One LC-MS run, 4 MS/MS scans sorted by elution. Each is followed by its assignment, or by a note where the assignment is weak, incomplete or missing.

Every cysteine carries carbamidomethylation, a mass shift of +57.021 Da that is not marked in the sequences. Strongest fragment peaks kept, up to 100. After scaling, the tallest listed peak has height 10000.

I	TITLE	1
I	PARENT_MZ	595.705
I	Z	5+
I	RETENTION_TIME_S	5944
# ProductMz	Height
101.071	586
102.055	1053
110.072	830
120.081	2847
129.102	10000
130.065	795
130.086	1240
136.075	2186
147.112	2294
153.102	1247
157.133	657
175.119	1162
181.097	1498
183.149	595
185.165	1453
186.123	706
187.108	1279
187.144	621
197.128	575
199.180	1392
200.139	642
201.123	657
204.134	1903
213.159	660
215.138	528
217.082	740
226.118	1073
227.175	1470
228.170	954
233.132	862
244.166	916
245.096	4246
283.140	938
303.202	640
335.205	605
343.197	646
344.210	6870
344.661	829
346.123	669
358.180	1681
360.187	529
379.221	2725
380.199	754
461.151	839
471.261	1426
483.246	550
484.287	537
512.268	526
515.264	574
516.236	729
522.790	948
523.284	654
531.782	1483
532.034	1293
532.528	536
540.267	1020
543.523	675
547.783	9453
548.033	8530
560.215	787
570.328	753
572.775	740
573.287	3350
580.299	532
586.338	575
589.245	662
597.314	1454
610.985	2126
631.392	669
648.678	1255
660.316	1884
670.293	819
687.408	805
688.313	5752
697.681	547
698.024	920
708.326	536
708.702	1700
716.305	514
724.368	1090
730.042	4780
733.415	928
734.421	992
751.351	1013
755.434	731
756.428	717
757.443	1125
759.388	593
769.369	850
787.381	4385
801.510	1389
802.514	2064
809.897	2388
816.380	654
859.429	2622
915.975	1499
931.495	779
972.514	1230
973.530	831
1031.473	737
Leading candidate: VKDTEDVPM(ox)ILVGNKCDLEDERVVGK [0.99]
From protein: Ras-related protein Rap-1A (RAP1A, P62834) | Neutral mass: 2973.489 Da | Residues whose order the peaks leave open: V1-K2, T4-E5, G13-N14, E19-D20, E21-V23
Peak assignments: 147.112 y1 | 204.134 y2 | 303.202 y3 | 687.408 y6 | 344.210 y6++ | 931.495 y8 | 522.790 y9++ | 580.299 y10++ | 660.316 y11++ | 724.368 y12++ | 483.246 y12+++ | 809.897 y14++ | 540.267 y14+++ | 859.429 y15++ | 915.975 y16++ | 610.985 y16+++ | 972.514 y17++ | 648.678 y17+++ | 697.681 y18+++ | 730.042 y19+++ | 228.170 b2 | 343.197 b3 | 573.287 b5 | 688.313 b6 | 344.661 b6++ | 787.381 b7 | 1031.473 b9 | 516.236 b9++ | 572.775 b10++ | 129.102 y1-H2O | 130.086 y1-NH3 | 186.123 y2-H2O | 187.108 y2-NH3 | 335.205 y6-H2O++ | 769.369 b7-H2O | 759.388 a7 | 346.123 DTE internal | 358.180 PM(ox)I internal | 461.151 DTED internal | 471.261 PM(ox)IL internal | 484.287 ERVV internal | 570.328 PM(ox)ILV internal | 102.055 imm(E)

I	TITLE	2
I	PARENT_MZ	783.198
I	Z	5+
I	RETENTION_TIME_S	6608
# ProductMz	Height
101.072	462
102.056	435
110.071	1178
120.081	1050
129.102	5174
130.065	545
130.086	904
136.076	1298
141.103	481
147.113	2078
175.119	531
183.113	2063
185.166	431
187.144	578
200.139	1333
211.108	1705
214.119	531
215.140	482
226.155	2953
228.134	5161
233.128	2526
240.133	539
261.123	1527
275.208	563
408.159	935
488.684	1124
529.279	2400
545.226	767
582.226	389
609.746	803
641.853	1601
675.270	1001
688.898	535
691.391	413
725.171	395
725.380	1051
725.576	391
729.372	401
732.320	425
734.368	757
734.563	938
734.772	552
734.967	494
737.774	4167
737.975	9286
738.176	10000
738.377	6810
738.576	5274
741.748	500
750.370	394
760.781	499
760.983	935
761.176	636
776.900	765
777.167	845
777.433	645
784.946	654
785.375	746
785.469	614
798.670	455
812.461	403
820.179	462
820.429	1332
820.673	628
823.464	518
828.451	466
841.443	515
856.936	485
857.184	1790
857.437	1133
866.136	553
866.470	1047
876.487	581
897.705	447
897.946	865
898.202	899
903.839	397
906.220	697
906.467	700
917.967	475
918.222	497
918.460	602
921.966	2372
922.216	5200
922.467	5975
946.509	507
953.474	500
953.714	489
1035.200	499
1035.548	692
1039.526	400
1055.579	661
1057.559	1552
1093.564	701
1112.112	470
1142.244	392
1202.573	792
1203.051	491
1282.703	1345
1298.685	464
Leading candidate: INPYM(ox)SSPCHIEMILTEKEQIVPKPEEEVAQKK [0.55]; alternatively INPYMSSPCHIEM(ox)ILTEKEQIVPKPEEEVAQKK [0.35]
Localization is not certain.
From protein: Large ribosomal subunit protein uL22 (RPL17, P18621) | Neutral mass: 3910.954 Da
Peak assignments (first sequence): 147.113 y1 | 275.208 y2 | 1057.559 y9 | 529.279 y9++ | 1282.703 y11 | 641.853 y11++ | 691.391 y12++ | 876.487 y15++ | 1055.579 y18++ | 1112.112 y19++ | 741.748 y19+++ | 1298.685 y22++ | 866.136 y22+++ | 903.839 y23+++ | 1035.200 y26+++ | 1142.244 y29+++ | 737.774 y31^5 | 228.134 b2 | 129.102 y1-H2O | 130.086 y1-NH3 | 1039.526 y9-H2O | 211.108 b2-NH3 | 200.139 a2 | 408.159 PYM(ox) internal | 582.226 PYM(ox)SS internal | 101.072 imm(Q) | 102.056 imm(E) | 110.071 imm(H) | 136.076 imm(Y) | 737.975 y31^5 M+1 | 738.176 y31^5 M+2 | 738.377 y31^5 M+3 | 866.470 y22+++ M+1

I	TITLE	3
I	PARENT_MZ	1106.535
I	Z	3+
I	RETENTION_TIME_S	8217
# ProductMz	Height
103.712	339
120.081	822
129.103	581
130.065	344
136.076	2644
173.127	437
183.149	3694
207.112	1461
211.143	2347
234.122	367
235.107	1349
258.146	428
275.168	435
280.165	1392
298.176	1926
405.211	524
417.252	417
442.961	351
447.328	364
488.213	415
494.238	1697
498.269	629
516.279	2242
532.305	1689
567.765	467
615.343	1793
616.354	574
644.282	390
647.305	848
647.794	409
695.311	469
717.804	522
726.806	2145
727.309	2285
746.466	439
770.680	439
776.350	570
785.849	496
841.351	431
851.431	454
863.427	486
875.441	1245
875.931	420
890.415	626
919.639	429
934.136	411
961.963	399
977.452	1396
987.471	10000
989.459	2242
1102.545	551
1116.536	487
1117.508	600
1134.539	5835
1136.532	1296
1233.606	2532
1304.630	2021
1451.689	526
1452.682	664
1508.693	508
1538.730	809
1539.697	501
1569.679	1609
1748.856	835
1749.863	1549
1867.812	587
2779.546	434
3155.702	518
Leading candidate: YAGGTNDKGIGMGM(ox)TVPISFAVFPNEDGSLQK [0.50]; alternatively YAGGTNDKGIGM(ox)GMTVPISFAVFPNEDGSLQK [0.40]
Localization is not certain.
From protein: Heme-binding protein 1 (HEBP1, Q9NRV9) | Neutral mass: 3316.583 Da
Peak assignments (first sequence): 275.168 y2 | 532.305 y5 | 890.415 y8 | 987.471 y9 | 494.238 y9++ | 1134.539 y10 | 567.765 y10++ | 1233.606 y11 | 1304.630 y12 | 1451.689 y13 | 1538.730 y14 | 1748.856 y16 | 235.107 b2 | 977.452 b10 | 1569.679 b16 | 129.103 y1-H2O | 258.146 y2-NH3 | 1116.536 y10-H2O | 1117.508 y10-NH3 | 726.806 b15-H2O++ | 727.309 b15-NH3++ | 776.350 b16-H2O++ | 207.112 a2 | 183.149 PI-CO internal | 211.143 PI internal | 405.211 SFAV internal | 516.279 PISFA internal | 615.343 PISFAV internal | 120.081 imm(F) | 136.076 imm(Y) | 1452.682 y13 M+1 | 1749.863 y16 M+1

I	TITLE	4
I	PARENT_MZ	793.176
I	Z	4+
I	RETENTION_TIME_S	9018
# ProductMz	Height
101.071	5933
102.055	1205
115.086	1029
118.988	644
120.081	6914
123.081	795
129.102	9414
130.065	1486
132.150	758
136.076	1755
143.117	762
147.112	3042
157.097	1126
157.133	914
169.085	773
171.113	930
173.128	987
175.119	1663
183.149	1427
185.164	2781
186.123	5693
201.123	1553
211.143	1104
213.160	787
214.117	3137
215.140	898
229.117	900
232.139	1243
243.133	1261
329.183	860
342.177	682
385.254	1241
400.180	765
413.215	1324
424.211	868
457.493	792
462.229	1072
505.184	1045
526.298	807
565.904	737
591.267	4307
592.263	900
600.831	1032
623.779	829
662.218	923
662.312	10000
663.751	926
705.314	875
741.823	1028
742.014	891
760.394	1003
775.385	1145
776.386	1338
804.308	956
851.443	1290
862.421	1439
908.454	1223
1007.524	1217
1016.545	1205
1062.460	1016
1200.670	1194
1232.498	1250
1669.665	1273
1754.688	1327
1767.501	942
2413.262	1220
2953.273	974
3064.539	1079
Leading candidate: NVQALEIELQSQLALKQSLEASLAETEGR as its M+1 isotope [0.90]
From protein: Keratin, type I cytoskeletal 10 (KRT10, P13645) | Neutral mass: 3168.675 Da (M+1 peak) | Residues whose order the peaks leave open: N1-V2, E6-A21, T26-E27
Peak assignments: 175.119 y1 | 232.139 y2 | 462.229 y4 | 591.267 y5 | 662.312 y6 | 775.385 y7 | 862.421 y8 | 214.117 b2 | 342.177 b3 | 413.215 b4 | 526.298 b5 | 1007.524 y19-NH3++ | 186.123 a2 | 329.183 LQS internal | 101.071 imm(Q) | 102.055 imm(E) | 776.386 y7 M+1

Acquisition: Species sampled: Homo sapiens. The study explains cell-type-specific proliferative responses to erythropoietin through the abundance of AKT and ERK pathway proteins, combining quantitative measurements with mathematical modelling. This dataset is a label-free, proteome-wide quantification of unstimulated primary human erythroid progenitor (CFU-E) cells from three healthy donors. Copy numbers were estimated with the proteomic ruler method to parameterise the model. Digestion: trypsin. Fragmentation mode: HCD.